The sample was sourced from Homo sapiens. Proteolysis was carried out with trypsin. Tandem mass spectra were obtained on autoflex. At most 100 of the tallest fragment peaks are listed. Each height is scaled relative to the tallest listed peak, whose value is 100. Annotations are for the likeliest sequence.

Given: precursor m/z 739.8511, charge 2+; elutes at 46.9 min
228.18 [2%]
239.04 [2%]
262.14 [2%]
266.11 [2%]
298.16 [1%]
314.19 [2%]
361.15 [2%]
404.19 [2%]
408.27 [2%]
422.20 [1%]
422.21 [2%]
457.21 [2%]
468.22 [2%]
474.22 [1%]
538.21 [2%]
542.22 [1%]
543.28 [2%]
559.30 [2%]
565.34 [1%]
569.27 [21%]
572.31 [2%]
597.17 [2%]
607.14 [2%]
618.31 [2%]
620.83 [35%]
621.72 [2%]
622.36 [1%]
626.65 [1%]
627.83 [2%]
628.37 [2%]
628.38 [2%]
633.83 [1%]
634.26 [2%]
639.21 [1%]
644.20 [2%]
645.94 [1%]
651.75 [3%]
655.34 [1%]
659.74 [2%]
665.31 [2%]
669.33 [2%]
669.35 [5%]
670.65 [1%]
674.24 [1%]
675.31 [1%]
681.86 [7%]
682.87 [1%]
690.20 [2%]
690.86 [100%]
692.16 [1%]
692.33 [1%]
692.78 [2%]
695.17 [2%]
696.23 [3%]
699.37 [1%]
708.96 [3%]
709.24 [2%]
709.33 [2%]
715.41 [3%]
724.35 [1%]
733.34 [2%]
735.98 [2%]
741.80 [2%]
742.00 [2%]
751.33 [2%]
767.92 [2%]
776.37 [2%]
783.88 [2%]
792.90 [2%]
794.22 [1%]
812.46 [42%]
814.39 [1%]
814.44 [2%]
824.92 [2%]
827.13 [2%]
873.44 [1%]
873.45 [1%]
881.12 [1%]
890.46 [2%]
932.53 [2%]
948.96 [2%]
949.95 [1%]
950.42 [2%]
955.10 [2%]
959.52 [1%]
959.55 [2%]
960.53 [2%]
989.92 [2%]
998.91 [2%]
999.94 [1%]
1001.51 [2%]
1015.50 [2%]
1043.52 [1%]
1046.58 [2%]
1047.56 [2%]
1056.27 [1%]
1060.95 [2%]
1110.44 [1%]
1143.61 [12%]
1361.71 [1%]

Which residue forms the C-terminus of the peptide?
That is arginine (R).

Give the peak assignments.
parent-H3PO4++	690.86
y8	812.46
y12++	620.83
b6-H3PO4	569.27
y11	1143.61
y7	715.41
y6	628.38
b2	239.04
y11++	572.31
y9	959.52
y13-H3PO4++	655.34
b5-H3PO4	422.20

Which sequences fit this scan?
AS[Phospho]PPSFPSGSPVLR
Confidence: confident, 99%

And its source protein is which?
Protein FAM117A (FAM117A, Q9C073), residues 192 to 205.